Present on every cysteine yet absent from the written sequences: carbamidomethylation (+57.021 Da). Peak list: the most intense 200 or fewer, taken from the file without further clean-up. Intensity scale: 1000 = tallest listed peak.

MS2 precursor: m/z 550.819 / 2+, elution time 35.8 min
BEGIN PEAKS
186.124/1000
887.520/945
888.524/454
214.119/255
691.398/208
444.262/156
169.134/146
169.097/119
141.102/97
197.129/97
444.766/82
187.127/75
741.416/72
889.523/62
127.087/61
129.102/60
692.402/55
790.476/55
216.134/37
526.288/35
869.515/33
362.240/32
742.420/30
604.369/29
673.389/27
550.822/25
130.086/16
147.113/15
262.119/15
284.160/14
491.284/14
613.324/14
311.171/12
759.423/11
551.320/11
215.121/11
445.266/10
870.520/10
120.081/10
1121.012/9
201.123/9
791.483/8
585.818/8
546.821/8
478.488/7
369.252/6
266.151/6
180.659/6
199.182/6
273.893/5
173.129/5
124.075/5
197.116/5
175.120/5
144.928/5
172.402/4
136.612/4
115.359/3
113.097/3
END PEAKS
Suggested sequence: NVPVSLESKK
Match probability: 0.99
Modified residues: none
Formula: C48H85N13O16
Explained intensity: 87%
Cleavages seen: 7 of 9
Taxon: Homo sapiens
Matched peaks: 147.113 y1, 362.240 y3, 491.284 y4, 604.369 y5, 691.398 y6, 887.520 y8, 444.262 y8^2+, 214.119 b2, 311.171 b3, 129.102 y1-18, 130.086 y1-17, 673.389 y6-18, 869.515 y8-18, 186.124 a2, 550.822 prec^2+, 169.134 VP-28 internal, 173.129 SL-28 internal, 197.129 VP internal, 201.123 SL internal, 216.134 SK internal, 266.151 PVS-18 internal, 284.160 PVS internal, 526.288 PVSLE internal, 613.324 PVSLES internal, 187.127 a2 13C, 215.121 b2 13C, 444.766 y8^2+ 13C, 445.266 y8^2+ 13C2, 551.320 prec^2+ 13C, 692.402 y6 13C, 870.520 y8-18 13C, 888.524 y8 13C, 889.523 y8 13C2

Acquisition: organism=Homo sapiens. The fragments were produced by HCD.